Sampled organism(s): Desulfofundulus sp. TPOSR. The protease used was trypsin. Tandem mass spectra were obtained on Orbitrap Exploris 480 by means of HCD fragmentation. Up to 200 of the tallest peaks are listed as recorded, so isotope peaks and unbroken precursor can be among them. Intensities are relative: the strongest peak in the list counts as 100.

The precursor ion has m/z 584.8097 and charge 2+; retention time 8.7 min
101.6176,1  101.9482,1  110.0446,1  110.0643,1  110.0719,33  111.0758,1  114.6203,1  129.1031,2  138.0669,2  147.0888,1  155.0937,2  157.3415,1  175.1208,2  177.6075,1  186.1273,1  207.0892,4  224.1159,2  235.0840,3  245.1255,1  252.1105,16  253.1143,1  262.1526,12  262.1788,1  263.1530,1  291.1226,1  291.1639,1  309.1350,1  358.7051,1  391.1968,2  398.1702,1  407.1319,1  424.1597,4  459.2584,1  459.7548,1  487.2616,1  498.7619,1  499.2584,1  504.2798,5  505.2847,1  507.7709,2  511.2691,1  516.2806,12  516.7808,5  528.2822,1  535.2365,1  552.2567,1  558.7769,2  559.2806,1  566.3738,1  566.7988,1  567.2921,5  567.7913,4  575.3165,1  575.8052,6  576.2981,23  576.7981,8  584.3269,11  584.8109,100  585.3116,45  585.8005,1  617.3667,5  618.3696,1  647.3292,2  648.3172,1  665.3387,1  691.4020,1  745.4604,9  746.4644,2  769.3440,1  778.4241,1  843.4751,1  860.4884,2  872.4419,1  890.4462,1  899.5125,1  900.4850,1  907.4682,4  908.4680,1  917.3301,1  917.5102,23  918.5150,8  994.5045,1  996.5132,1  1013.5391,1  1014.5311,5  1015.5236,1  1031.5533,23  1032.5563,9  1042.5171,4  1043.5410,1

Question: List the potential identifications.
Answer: HNGDKILESR - 99%

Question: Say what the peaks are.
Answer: 110.0719 imm(H); 111.0758 imm(H) iso1; 175.1208 y1; 224.1159 a2; 235.0840 b2-NH3; 245.1255 y2-NH3; 252.1105 b2; 253.1143 b2 iso1; 262.1526 y2; 263.1530 y2 iso1; 291.1226 b3-H2O; 309.1350 b3; 391.1968 y3; 407.1319 b4-NH3; 424.1597 b4; 459.2584 y8++; 504.2798 y4; 505.2847 y4 iso1; 507.7709 y9-NH3++; 516.2806 y9++; 516.7808 y9++ iso1; 552.2567 b5; 575.8052 precursor-H2O++; 576.2981 precursor-NH3++; 576.7981 precursor-NH3++ iso1; 584.8109 precursor++; 585.3116 precursor++ iso1; 617.3667 y5; 618.3696 y5 iso1; 647.3292 b6-H2O; 648.3172 b6-NH3; 665.3387 b6; 745.4604 y6; 746.4644 y6 iso1; 778.4241 b7; 860.4884 y7; 890.4462 b8-NH3; 900.4850 y8-NH3; 907.4682 b8; 908.4680 b8 iso1; 917.5102 y8; 918.5150 y8 iso1; 994.5045 b9; 1013.5391 y9-H2O; 1014.5311 y9-NH3; 1031.5533 y9; 1032.5563 y9 iso1

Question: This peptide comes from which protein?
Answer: Tetrahydromethanopterin S-methyltransferase subunit H (GFC01_17395, A0A6N7IV54, Desulfofundulus thermobenzoicus), residues 35 to 44; the same sequence is also encoded elsewhere (other genes: 1).